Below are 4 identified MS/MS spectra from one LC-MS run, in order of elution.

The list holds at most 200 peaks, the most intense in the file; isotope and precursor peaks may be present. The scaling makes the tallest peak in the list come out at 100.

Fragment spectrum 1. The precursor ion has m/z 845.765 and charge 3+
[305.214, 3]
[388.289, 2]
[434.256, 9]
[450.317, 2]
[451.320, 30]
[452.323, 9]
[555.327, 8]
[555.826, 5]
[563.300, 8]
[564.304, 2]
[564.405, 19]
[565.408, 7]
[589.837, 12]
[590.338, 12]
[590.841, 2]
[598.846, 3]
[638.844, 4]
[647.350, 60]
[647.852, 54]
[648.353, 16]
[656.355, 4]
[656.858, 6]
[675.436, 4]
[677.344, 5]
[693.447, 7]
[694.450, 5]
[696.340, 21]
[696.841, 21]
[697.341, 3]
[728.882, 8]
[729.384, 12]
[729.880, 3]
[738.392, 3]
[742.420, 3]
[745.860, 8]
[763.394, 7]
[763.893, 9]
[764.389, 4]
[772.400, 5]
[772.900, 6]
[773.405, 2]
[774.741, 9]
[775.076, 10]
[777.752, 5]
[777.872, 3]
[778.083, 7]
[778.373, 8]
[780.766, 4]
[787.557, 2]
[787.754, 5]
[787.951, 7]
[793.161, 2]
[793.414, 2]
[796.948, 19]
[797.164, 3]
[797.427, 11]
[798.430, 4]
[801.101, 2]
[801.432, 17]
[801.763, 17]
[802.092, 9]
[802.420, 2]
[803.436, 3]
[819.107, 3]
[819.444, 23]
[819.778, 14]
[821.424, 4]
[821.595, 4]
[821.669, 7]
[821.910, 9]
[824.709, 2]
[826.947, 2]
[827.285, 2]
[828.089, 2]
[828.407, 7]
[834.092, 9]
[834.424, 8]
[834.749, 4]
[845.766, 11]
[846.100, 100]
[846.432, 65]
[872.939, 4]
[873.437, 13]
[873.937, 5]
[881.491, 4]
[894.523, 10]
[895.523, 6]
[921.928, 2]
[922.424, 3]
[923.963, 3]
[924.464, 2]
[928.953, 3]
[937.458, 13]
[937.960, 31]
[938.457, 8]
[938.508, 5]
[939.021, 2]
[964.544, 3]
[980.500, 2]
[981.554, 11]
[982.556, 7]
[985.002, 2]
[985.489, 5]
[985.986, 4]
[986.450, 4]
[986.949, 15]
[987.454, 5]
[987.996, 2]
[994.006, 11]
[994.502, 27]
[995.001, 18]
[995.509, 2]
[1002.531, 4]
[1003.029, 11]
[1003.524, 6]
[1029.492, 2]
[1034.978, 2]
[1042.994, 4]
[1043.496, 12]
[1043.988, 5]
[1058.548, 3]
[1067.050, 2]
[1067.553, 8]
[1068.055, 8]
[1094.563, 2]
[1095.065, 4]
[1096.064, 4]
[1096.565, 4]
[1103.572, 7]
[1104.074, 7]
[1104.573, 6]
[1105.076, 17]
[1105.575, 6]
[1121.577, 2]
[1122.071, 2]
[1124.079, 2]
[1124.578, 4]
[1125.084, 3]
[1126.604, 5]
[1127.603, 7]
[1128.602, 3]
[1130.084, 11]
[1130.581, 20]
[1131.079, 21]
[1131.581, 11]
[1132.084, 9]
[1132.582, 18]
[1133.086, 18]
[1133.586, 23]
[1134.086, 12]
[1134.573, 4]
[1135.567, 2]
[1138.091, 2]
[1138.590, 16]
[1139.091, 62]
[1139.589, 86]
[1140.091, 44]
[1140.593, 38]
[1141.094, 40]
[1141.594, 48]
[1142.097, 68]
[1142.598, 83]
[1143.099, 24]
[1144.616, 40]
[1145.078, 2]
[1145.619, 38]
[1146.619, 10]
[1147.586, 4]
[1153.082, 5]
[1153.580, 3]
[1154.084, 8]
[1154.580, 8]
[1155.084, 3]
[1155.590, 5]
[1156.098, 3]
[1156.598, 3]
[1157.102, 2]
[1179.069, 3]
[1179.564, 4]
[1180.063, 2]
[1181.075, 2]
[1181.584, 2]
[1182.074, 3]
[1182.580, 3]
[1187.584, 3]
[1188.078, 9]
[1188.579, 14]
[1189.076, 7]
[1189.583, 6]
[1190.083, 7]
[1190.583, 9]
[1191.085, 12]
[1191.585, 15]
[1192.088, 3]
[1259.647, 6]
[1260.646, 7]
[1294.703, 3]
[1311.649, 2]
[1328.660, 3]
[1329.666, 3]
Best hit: (tmtpro)-EENK(tmtpro)S(ph)DYSSNEIK(tmtpro)
Match probability: 0.99
Theoretical neutral mass: 2534.2723 Da | Bond coverage: 11 of 12 | Order not shown by the fragments: S9-N10
What each peak is:
451.320 → y1 +K(tmtpro)
564.405 → y2 +I
693.447 → y3 +E
894.523 → y5 +SN
981.554 → y6 +S
1144.616 → y7 +Y
1259.647 → y8 +D
434.256 → b1 +(tmtpro)-E
563.300 → b2 +E
677.344 → b3 +N
555.327 → b4^2 +K(tmtpro)
696.340 → b6^2 +S(ph)D
777.872 → b7^2 +Y
921.928 → b10^2 +SSN
986.450 → b11^2 +E
1042.994 → b12^2 +I
675.436 → y3-18
1126.604 → y7-18
1328.660 → y9-98
1002.531 → y12-98^2
589.837 → b5-98^2
647.350 → b6-98^2
728.882 → b7-98^2
772.400 → b8-98^2
872.939 → b10-98^2
937.458 → b11-98^2
994.006 → b12-98^2
845.766 → prec^3
305.214 → cleaved tag
452.323 → y1+i
555.826 → b4^2+i
564.304 → b2+i
565.408 → y2+i
590.338 → b5-98^2+i
590.841 → b5-98^2+2i
647.852 → b6-98^2+i
648.353 → b6-98^2+2i
694.450 → y3+i
696.841 → b6^2+i
697.341 → b6^2+2i
729.384 → b7-98^2+i
729.880 → b7-98^2+2i
772.900 → b8-98^2+i
773.405 → b8-98^2+2i
895.523 → y5+i
922.424 → b10^2+i
982.556 → y6+i
1145.619 → y7+i
1146.619 → y7+2i
1260.646 → y8+i
1329.666 → y9-98+i

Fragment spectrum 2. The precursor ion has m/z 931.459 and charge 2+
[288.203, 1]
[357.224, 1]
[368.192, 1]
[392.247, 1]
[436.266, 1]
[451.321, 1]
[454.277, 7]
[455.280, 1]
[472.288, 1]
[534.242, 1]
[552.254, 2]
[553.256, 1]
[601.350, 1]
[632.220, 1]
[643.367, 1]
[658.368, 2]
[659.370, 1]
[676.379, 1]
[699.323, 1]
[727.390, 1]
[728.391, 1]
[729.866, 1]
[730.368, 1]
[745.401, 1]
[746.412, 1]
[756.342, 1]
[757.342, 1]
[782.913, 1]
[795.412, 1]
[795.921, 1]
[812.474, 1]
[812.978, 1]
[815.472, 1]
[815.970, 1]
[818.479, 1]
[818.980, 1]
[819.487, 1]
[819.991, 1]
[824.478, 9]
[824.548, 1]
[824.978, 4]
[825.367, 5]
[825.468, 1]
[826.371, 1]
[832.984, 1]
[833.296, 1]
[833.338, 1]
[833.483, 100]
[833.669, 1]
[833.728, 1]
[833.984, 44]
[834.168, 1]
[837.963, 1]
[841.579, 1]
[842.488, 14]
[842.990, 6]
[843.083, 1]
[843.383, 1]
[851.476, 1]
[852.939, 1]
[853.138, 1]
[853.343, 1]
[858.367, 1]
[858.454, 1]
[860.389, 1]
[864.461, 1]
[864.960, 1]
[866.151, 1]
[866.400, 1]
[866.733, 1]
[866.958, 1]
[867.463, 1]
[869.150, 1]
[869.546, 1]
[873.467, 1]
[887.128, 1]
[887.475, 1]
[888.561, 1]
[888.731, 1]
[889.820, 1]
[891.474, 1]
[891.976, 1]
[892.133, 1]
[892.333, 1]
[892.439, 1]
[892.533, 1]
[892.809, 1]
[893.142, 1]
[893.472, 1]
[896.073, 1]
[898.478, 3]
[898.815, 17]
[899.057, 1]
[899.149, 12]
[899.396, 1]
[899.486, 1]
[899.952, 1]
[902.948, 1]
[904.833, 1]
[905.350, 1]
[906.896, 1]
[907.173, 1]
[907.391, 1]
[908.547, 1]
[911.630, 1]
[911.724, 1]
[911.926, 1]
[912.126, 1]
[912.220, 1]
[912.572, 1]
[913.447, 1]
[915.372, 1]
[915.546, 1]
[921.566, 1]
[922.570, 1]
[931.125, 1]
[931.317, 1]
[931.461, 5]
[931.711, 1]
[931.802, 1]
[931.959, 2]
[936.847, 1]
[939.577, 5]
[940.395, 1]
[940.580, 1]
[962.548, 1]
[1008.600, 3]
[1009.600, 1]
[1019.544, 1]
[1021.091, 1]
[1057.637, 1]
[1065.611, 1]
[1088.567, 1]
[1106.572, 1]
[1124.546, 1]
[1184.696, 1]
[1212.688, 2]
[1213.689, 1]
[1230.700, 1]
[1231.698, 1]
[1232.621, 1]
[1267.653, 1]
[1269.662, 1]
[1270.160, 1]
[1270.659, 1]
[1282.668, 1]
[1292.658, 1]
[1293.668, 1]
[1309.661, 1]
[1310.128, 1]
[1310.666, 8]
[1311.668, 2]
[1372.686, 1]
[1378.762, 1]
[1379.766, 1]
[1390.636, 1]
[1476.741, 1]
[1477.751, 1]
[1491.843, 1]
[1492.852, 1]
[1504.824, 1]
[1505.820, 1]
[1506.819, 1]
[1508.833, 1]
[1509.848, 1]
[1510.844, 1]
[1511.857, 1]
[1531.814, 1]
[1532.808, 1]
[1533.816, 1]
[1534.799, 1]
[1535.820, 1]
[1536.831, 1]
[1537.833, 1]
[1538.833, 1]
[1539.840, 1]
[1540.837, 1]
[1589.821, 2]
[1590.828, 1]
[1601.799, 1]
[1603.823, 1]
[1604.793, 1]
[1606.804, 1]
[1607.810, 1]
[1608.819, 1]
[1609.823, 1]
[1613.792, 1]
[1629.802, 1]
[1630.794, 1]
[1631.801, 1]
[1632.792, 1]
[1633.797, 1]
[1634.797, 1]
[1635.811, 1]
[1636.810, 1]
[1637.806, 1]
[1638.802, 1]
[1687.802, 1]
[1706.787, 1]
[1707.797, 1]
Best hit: (tmtpro)-SK(tmtpro)DS(ph)GFPS(ph)IR
Match probability: 0.90
Theoretical neutral mass: 1860.9033 Da | Bond coverage: 8 of 9 | Order not shown by the fragments: P7-S8
What each peak is:
288.203 → y2 +IR
552.254 → y4 +PS(ph)
699.323 → y5 +F
756.342 → y6 +G
392.247 → b1 +(tmtpro)-S
824.548 → b2 +K(tmtpro)
939.577 → b3 +D
1106.572 → b4 +S(ph)
1310.666 → b6 +GF
1687.802 → b9 +PS(ph)I
357.224 → y3-98
454.277 → y4-98
534.242 → y4-18
601.350 → y5-98
658.368 → y6-98
825.367 → y7-98
905.350 → y7-18
940.395 → y8-98
1372.686 → y9-98
921.566 → b3-18
1008.600 → b4-98
1088.567 → b4-18
1065.611 → b5-98
1212.688 → b6-98
1292.658 → b6-18
1476.741 → b8-98
1589.821 → b9-98
795.412 → b9-98^2
1282.668 → a6
931.461 → prec^2
455.280 → y4-98+i
553.256 → y4+i
659.370 → y6-98+i
757.342 → y6+i
826.371 → y7-98+i
922.570 → b3-18+i
931.959 → prec^2+i
940.580 → b3+i
1009.600 → b4-98+i
1213.689 → b6-98+i
1293.668 → b6-18+i
1311.668 → b6+i
1477.751 → b8-98+i
1590.828 → b9-98+i

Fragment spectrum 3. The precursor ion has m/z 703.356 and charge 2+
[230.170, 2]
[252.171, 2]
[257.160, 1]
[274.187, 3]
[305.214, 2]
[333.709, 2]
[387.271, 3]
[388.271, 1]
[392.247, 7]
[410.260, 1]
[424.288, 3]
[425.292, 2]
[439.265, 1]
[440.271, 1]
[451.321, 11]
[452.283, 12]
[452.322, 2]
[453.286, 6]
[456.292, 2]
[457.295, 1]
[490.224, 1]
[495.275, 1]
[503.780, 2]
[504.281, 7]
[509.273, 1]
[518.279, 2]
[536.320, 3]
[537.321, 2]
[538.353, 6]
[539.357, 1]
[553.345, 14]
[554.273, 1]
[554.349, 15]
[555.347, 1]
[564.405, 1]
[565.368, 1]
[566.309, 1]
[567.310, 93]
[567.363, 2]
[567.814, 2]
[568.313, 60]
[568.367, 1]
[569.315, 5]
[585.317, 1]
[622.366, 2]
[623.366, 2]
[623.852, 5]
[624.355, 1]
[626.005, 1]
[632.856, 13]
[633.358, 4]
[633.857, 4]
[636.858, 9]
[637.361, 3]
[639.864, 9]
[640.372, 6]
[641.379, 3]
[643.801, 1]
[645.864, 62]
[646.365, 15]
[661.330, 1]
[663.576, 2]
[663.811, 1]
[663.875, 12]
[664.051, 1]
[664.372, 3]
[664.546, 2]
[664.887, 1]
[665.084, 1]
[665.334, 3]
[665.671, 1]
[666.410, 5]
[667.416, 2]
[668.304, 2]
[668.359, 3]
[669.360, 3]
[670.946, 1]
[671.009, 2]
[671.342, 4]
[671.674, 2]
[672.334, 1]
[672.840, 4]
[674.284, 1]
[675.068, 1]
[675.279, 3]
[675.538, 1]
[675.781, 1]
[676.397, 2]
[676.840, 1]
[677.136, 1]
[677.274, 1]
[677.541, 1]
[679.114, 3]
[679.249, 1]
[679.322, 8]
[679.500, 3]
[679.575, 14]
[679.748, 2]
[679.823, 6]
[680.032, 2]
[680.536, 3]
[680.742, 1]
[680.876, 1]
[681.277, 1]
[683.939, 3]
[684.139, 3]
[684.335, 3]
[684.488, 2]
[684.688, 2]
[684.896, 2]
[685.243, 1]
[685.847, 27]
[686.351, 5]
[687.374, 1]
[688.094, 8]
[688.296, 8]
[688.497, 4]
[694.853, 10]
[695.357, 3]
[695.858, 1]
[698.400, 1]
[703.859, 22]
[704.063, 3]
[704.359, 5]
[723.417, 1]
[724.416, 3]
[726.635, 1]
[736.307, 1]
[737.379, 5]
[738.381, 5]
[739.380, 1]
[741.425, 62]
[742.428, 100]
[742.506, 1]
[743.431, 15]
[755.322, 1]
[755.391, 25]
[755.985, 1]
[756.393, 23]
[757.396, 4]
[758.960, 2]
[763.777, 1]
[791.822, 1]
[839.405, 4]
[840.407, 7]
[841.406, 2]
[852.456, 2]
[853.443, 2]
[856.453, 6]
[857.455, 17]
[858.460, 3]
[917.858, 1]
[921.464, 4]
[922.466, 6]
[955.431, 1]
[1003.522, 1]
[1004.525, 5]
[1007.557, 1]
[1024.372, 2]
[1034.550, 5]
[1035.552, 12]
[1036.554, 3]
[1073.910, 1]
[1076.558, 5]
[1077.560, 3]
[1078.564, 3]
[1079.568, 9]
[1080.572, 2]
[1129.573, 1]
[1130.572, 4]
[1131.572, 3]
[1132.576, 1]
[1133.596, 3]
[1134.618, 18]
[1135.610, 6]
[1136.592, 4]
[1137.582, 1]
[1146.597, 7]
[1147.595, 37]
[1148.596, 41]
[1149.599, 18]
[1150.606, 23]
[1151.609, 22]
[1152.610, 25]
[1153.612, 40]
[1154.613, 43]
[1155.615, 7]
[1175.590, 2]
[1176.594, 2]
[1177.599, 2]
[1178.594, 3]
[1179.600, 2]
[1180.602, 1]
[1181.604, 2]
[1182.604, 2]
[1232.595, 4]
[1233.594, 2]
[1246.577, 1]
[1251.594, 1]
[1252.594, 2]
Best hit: (tmtpro)-FDTSPS(ph)IVR
Match probability: 0.99
Theoretical neutral mass: 1404.6975 Da | Bond coverage: 7 of 8 | Order not shown by the fragments: V8-R9
What each peak is:
274.187 → y2 +VR
387.271 → y3 +I
554.273 → y4 +S(ph)
839.405 → y7 +TSP
452.283 → b1 +(tmtpro)-F
567.310 → b2 +D
668.359 → b3 +T
755.391 → b4 +S
257.160 → y2-17
456.292 → y4-98
553.345 → y5-98
741.425 → y7-98
856.453 → y8-98
737.379 → b4-18
921.464 → b6-98
1034.550 → b7-98
424.288 → a1
305.214 → cleaved tag
388.271 → y3+i
453.286 → b1+i
568.313 → b2+i
569.315 → b2+2i
756.393 → b4+i
757.396 → b4+2i

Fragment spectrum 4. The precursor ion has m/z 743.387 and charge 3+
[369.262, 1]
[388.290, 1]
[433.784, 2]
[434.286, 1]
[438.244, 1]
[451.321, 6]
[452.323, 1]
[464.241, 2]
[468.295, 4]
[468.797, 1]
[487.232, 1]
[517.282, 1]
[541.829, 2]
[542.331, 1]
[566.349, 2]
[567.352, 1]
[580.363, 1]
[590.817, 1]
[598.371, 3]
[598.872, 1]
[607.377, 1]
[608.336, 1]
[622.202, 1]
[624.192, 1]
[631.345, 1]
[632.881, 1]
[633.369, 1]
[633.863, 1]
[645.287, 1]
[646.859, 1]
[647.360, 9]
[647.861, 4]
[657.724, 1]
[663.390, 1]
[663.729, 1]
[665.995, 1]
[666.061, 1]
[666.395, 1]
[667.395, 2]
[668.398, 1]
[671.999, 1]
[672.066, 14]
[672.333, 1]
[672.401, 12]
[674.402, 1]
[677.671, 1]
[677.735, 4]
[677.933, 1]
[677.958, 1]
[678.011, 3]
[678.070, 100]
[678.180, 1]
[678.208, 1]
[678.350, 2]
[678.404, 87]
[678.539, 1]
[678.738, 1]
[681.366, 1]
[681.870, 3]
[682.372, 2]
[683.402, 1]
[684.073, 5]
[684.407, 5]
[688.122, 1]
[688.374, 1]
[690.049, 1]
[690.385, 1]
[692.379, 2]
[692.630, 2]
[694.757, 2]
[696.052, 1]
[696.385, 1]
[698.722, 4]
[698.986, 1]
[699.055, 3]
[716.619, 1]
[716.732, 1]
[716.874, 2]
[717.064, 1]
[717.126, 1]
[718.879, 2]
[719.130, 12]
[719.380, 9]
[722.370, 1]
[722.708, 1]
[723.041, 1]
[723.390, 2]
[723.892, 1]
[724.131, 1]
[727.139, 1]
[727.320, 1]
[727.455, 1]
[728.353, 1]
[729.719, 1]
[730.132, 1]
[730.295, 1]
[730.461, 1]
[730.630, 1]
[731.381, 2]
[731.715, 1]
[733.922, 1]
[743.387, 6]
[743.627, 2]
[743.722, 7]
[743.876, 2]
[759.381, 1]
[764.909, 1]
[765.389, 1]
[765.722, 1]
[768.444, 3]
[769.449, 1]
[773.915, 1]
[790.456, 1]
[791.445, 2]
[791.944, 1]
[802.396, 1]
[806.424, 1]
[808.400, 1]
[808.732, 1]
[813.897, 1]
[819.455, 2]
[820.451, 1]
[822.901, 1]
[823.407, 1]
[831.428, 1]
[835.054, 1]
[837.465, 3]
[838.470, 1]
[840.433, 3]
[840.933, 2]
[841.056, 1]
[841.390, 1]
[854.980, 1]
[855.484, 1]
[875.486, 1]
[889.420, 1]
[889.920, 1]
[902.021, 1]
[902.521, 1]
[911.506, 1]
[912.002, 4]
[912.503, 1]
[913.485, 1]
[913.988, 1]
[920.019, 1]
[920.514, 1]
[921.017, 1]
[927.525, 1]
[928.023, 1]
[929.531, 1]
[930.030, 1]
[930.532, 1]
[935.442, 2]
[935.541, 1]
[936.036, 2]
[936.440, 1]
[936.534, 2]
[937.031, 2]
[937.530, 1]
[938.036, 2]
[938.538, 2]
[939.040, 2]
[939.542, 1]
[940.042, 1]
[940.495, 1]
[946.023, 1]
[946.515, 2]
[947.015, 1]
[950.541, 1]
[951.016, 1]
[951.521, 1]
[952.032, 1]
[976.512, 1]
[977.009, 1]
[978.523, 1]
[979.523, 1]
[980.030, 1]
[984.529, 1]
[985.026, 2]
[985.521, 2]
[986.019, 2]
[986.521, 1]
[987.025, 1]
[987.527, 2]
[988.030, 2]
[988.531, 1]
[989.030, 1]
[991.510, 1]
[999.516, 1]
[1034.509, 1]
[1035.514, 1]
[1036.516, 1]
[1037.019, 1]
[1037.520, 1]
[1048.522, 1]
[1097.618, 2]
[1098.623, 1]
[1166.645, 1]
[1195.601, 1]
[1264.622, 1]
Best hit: (tmtpro)-K(tmtpro)ES(ph)FLS(ph)TTDK(tmtpro)
Match probability: 0.98
Theoretical neutral mass: 2227.1360 Da | Bond coverage: 9 of 9 | Order not shown by the fragments: none
What each peak is:
451.321 → y1 +K(tmtpro)
566.349 → y2 +D
667.395 → y3 +T
768.444 → y4 +T
935.442 → y5 +S(ph)
1048.522 → y6 +L
1195.601 → y7 +F
369.262 → b1^2 +(tmtpro)-K(tmtpro)
433.784 → b2^2 +E
517.282 → b3^2 +S(ph)
590.817 → b4^2 +F
647.360 → b5^2 +L
889.420 → b9^2
837.465 → y5-98
950.541 → y6-98
1097.618 → y7-98
1264.622 → y8-98
468.295 → b3-98^2
541.829 → b4-98^2
598.371 → b5-98^2
681.870 → b6-98^2
822.901 → b8-18^2
840.433 → b9-98^2
743.387 → prec^3
434.286 → b2^2+i
452.323 → y1+i
468.797 → b3-98^2+i
542.331 → b4-98^2+i
567.352 → y2+i
598.872 → b5-98^2+i
647.861 → b5^2+i
668.398 → y3+i
682.372 → b6-98^2+i
743.722 → prec^3+i
769.449 → y4+i
823.407 → b8-18^2+i
838.470 → y5-98+i
840.933 → b9-98^2+i
889.920 → b9^2+i
936.440 → y5+i
1098.623 → y7-98+i

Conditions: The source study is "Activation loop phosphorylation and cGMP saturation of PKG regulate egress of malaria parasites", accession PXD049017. Sample from Plasmodium falciparum 3D7. The sample: strain: 3D7; material: schizonts; treatment: compound 2 for 2 h then washout for 15 min; extract: phosphopeptides (SMOAC TiO2 and Fe-NTA), high pH reversed-phase fraction; tmt mix: PKG-GFP control, pkg T695A and pkg T695E lines (rapamycin treated), 3 biological x 2 technical replicates; fraction: 4. Cleavage enzyme: trypsin. The instrument in this experiment was Orbitrap Eclipse; ions were fragmented by CID.